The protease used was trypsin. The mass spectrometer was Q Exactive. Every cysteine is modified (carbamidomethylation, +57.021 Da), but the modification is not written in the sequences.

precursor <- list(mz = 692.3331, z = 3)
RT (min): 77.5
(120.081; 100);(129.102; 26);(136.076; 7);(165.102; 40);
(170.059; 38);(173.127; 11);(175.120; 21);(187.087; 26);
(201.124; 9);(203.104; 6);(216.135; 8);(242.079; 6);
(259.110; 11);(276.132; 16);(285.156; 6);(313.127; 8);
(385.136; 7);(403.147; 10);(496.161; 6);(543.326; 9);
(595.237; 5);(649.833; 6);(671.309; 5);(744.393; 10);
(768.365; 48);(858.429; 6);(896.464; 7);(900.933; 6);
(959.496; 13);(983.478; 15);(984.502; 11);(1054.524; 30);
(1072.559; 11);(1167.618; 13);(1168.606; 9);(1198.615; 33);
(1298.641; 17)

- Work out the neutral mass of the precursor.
  2073.977 Da, i.e. (m/z − 1.00728) × 3.

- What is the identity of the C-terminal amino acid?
  R, that is, arginine.

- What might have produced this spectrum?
  FQGEDTVMIASKPYAFDR 0.99

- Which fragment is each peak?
  120.081 F immonium, 136.076 Y immonium, 173.127 internal-TV-CO, 175.120 y1, 201.124 internal-TV, 216.135 internal-SK, 259.110 b2-NH3, 276.132 b2, 649.833 y11^2+, 671.309 y5, 768.365 y6, 896.464 y7, 983.478 y8, 1054.524 y9, 1167.618 y10, 1298.641 y11

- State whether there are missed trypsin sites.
  Zero missed sites.

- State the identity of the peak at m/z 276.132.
  m/z 276.132 is assigned as b2, that is, the first 2 residues (FQ), charge 1+.

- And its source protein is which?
  Kinesin-1 heavy chain (Kif5b, Q2PQA9), residues 33 to 50.

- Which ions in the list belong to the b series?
  b2.